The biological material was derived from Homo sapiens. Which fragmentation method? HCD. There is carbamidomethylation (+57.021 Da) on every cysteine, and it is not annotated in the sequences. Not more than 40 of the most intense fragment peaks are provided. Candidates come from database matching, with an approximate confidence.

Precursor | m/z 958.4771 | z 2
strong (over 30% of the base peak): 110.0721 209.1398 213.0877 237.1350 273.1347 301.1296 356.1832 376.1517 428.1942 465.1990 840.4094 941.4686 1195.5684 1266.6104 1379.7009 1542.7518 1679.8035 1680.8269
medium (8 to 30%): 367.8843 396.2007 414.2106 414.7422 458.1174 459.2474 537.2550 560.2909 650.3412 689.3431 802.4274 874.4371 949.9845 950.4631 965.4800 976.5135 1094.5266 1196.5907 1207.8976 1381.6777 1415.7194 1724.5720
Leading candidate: HVHYLATEYLETHFR 99%
Modifications: none
Elemental formula: C89H126N24O24
Theoretical neutral mass: 1914.9377 Da
Precursor error: +1.0 ppm
Bonds covered: 11 of 14
Precursor neutral mass: 1914.940 Da
Residues the ladder does not order: H1-V2, H13-R15
Fragment assignments: y3 459.2474, y4 560.2909, y5 689.3431, y6 802.4274, y7 965.4800, y8 1094.5266, y9 1195.5684, y10 1266.6104, y11 1379.7009, y12 1542.7518, y13 1679.8035, y13(2+) 840.4094, b2 237.1350, b4 537.2550, b5 650.3412, b3-H2O 356.1832, a2 209.1398, int HY-CO 273.1347, int HY 301.1296, int HYL 414.2106, int ATEY 465.1990, H immonium 110.0721